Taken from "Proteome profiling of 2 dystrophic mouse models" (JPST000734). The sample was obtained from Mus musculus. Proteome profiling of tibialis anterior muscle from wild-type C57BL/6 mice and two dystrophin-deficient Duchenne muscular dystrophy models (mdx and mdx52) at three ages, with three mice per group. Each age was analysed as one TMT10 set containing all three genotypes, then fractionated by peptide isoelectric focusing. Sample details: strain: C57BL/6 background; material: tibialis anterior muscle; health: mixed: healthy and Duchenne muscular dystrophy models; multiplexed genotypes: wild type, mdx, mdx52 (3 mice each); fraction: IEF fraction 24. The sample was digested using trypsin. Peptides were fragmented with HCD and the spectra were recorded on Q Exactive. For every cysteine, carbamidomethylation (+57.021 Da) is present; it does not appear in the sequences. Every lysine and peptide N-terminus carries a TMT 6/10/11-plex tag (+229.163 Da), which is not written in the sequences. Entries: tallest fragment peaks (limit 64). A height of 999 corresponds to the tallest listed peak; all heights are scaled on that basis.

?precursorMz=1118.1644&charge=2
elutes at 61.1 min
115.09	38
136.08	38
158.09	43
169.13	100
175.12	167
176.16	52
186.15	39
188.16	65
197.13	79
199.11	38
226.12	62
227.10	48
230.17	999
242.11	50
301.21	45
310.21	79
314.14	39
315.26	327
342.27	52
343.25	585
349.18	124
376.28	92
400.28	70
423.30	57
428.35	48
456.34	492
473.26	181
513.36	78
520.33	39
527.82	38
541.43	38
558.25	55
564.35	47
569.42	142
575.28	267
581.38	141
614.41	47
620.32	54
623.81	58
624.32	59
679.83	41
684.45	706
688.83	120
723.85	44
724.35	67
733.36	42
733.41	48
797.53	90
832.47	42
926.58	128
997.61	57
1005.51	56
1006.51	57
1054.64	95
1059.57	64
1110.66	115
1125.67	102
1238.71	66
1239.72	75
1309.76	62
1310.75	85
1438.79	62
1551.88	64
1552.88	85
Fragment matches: {"230.17": "intact tag", "684.45": "b4", "343.25": "b1", "456.34": "b2", "315.26": "a1", "575.28": "y5", "175.12": "y1", "569.42": "b3", "926.58": "b6", "349.18": "y3", "1110.66": "y10", "1125.67": "b9", "169.13": "int. PV-CO", "1054.64": "b8", "797.53": "b5", "1310.75": "y13 iso1", "1552.88": "y15 iso1", "310.21": "int. PVL", "197.13": "int. PV", "1239.72": "y12 iso1", "1238.71": "y12", "1551.88": "y15", "226.12": "int. GAP", "1309.76": "y13", "1438.79": "y14", "997.61": "b7", "423.30": "int. PVLL", "558.25": "y5-NH3", "428.35": "a2", "227.10": "int. PE", "158.09": "y1-NH3", "314.14": "int. PES", "541.43": "a3", "199.11": "int. PE-CO"}
Match: ILLDIEAGAPVLLIPESSR (99%)
Matched intensity: 75%
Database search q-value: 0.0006
Protein: Vacuolar protein sorting 13D (Vps13d, B1ART2)
Location: 2023-2041
Protein's organism: Mus musculus
Measured neutral mass: 2234.314 Da
Residues the ladder does not order: P10-I14, P15-E16